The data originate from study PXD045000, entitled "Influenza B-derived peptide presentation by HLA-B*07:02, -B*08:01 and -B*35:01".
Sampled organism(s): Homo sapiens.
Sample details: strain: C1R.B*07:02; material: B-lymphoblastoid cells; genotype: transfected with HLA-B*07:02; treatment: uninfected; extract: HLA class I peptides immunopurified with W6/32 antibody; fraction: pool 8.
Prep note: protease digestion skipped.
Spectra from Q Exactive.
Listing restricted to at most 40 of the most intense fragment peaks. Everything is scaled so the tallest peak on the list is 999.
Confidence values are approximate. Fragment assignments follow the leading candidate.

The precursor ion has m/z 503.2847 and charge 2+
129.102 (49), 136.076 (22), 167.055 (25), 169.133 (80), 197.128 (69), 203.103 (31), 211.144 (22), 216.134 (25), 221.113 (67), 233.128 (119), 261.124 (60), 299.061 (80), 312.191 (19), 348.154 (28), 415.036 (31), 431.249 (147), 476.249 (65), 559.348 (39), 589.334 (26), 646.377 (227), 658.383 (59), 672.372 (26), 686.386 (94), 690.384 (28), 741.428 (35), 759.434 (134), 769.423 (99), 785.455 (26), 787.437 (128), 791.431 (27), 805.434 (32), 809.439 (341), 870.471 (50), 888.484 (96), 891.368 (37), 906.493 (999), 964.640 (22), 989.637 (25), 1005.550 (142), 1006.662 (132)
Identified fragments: 136.076 = immonium Y, 169.133 = a(2), 197.128 = b(2), 203.103 = y(2)-H2O, 211.144 = int PI, 216.134 = int SK, 221.113 = y(2), 233.128 = int PY-CO, 261.124 = int PY, 312.191 = int PIT, 348.154 = int PYS, 431.249 = y(4), 476.249 = int PYSK, 559.348 = y(5), 646.377 = y(6), 672.372 = b(6), 686.386 = int PYSKPI, 785.455 = b(7), 791.431 = y(7)-H2O, 809.439 = y(7), 888.484 = y(8)-H2O, 906.493 = y(8)
Peptide matches:
1. VPYSKPITT - 99%
Modified residues: none; Error: +0.6 ppm; Cleavages seen: 7 of 8; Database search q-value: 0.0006; Protein: Diacylglycerol O-acyltransferase 2 (DGAT2, Q96PD7); Location: 328-336; Protein's organism: Homo sapiens